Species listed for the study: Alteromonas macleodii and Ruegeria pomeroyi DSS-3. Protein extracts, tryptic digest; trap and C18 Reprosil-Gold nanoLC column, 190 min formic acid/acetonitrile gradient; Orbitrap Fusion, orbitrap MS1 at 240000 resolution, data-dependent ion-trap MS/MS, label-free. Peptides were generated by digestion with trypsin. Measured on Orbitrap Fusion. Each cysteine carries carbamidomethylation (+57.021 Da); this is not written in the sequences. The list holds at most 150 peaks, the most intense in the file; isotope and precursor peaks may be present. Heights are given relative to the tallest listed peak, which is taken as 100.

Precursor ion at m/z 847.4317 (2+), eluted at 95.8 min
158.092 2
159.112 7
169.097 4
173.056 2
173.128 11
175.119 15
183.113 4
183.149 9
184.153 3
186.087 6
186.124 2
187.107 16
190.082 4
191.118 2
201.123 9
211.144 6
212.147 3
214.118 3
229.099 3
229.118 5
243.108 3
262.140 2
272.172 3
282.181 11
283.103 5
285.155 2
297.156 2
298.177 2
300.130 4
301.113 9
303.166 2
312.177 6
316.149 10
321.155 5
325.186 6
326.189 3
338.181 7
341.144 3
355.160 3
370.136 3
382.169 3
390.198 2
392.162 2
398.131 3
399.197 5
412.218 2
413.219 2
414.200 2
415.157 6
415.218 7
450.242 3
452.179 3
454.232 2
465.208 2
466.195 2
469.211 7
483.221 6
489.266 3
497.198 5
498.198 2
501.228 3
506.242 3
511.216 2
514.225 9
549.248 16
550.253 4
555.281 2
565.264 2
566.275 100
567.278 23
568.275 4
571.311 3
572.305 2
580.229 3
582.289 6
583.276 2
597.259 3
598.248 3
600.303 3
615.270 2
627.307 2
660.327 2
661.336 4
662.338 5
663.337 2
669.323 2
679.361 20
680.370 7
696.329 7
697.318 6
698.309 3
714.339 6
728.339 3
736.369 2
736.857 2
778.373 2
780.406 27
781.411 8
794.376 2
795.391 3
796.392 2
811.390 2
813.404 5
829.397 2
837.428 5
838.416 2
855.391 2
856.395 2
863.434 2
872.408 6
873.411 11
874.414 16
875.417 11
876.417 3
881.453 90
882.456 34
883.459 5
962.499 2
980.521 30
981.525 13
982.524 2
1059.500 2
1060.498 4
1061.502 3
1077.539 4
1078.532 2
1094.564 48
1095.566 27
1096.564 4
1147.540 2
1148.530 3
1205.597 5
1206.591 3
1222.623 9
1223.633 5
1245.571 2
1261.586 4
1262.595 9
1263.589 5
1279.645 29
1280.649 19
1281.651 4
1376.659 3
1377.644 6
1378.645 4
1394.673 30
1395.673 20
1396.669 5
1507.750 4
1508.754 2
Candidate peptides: {"VSIDGQNVTTLPMYR": "99%"}
Chemical formula: C73H120N20O24S
Backbone bonds with an ion: 12 of 14
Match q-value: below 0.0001
Source protein: Lipopolysaccharide export system ATP-binding protein LptB (SPO0079, Q5LWN2)
Neutral mass: 1692.849 Da
Stretches of unproven order: V1-S2, P12-M13
Fragment ions: y1-NH3 (158.092), a2 (159.112), b2-H2O (169.097), internal DG (173.056), internal SI-CO (173.128), y1 (175.119), internal SI-H2O (183.113), internal LP-CO (183.149), internal GQ (186.087), internal NV-CO (186.124), b2 (187.107), internal SI (201.123), internal LP (211.144), internal NV (214.118), internal PM (229.099), internal ID (229.118), internal QN (243.108), b3-H2O (282.181), internal GQN (300.130), internal DGQ (301.113), internal SID (316.149), y2-NH3 (321.155), y2 (338.181), internal PMY (392.162), internal GQNV (399.197), internal IDGQ (414.200), internal DGQN (415.157), b4 (415.218), b5-H2O (454.232), y4-NH3 (549.248), y4-NH3 isotope (550.253), y4 (566.275), y4 isotope (567.278), a6 (572.305), b6-H2O (582.289), b6-NH3 (583.276), b6 (600.303), y5-NH3 (662.338), y5-NH3 isotope (663.337), y5 (679.361), y5 isotope (680.370), b7-H2O (696.329), b7-NH3 (697.318), b7 (714.339), y6 (780.406), y6 isotope (781.411), b8-H2O (795.391), b8-H2O isotope (796.392), b8 (813.404), y7 (881.453), y7 isotope (882.456), y7 2nd isotope (883.459), y8 (980.521), y8 isotope (981.525), y8 2nd isotope (982.524), y9-NH3 (1077.539), y9 (1094.564), y9 isotope (1095.566), y9 2nd isotope (1096.564), y10-NH3 (1205.597), y10-NH3 isotope (1206.591), y10 (1222.623), y10 isotope (1223.633), y11 (1279.645), y11 isotope (1280.649), y11 2nd isotope (1281.651), y12-H2O (1376.659), y12-NH3 (1377.644), y12-NH3 isotope (1378.645), y12 (1394.673), y12 isotope (1395.673), y12 2nd isotope (1396.669), y13 (1507.750), y13 isotope (1508.754)